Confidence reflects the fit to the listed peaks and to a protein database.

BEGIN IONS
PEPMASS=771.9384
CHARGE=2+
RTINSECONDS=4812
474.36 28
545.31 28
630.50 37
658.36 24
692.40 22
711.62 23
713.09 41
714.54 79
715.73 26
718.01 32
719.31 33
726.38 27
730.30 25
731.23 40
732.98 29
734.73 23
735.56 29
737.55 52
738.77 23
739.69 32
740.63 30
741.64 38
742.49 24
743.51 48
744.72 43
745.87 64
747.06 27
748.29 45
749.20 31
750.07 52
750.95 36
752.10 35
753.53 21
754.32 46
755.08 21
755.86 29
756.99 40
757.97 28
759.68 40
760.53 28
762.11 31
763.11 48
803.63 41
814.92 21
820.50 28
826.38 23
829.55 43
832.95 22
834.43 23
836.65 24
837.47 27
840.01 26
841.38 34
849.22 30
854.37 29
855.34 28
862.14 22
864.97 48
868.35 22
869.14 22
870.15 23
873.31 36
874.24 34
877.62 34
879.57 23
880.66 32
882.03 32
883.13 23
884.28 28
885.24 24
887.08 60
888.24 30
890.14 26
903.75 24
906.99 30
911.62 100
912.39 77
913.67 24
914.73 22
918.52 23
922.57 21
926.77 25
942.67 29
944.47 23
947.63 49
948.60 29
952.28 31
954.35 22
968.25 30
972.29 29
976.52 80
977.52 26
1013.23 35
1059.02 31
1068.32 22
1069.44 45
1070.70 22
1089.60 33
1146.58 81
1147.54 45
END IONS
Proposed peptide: LGILGLCNTLAIEGR [good]
Modifications: none | Calculated monoisotopic mass: 1541.8599 Da | Explained intensity: 15% | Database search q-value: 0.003 | From protein: Peroxisomal multifunctional enzyme type 2 (Hsd17b4, P51660) | Measured neutral mass: 1541.862 Da
Assignments: 474.36 y4; 545.31 y5 +A; 658.36 y6 +L; 759.68 y7 +T; 873.31 y8 +N; 976.52 y9 +C; 1089.60 y10 +L; 1146.58 y11 +G; 630.50 y12²⁺ +L; 763.11 prec-H2O²⁺; 977.52 y9+i; 1147.54 y11+i

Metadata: Species of origin: Mus musculus. The sample: material: pulmonary artery smooth muscle cells; treatment: hypoxia. Protein cleavage by trypsin. Spectra from Orbitrap Fusion ETD. Fragments were measured at unit resolution, so match them within 0.5 m/z.